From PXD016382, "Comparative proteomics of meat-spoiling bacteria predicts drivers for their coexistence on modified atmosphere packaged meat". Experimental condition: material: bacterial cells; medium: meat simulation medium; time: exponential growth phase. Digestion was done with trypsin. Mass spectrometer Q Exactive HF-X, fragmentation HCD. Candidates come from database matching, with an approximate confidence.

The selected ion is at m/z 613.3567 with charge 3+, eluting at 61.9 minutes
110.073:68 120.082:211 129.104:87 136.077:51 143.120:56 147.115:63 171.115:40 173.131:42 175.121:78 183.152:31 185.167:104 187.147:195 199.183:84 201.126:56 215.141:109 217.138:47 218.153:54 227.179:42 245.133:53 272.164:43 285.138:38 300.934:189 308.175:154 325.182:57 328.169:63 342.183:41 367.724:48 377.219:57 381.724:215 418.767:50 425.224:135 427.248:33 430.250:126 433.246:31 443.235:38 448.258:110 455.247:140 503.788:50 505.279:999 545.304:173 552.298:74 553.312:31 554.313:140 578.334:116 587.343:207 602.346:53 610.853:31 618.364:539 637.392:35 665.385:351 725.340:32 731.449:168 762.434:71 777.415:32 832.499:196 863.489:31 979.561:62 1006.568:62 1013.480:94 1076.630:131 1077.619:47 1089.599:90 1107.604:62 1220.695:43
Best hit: AVHFPLPPFTLIGATTR
Est. probability: 99%
Mods: none
Formula: C88H136N22O21
Calculated mass: 1837.0250 Da
Error: +12.6 ppm
Backbone bonds with an ion: 14 of 16
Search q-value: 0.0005
Precursor neutral mass: 1837.048 Da
Identified fragments:
ion	m/z
immonium H	110.073
immonium F	120.082
a2	143.120
b2	171.115
y1	175.121
int(TL-CO)	187.147
int(LI-CO)	199.183
int(TL)	215.141
int(FP-CO)	217.138
int(LI)	227.179
int(FP)	245.133
int(HF)	285.138
b3	308.175
int(PPF)	342.183
y3	377.219
b7++	381.724
a4	427.248
b8++	430.250
int(PPFT)	443.235
y4	448.258
b4	455.247
b9++	503.788
y5	505.279
b10-H2O++	545.304
b5	552.298
b10++	554.313
y11-H2O++	578.334
y11++	587.343
b11++	610.853
y6	618.364
a6	637.392
b6	665.385
y7	731.449
b7	762.434
y8	832.499
y9	979.561
b9	1006.568
y10	1076.630
b10-H2O	1089.599
b10	1107.604
b11	1220.695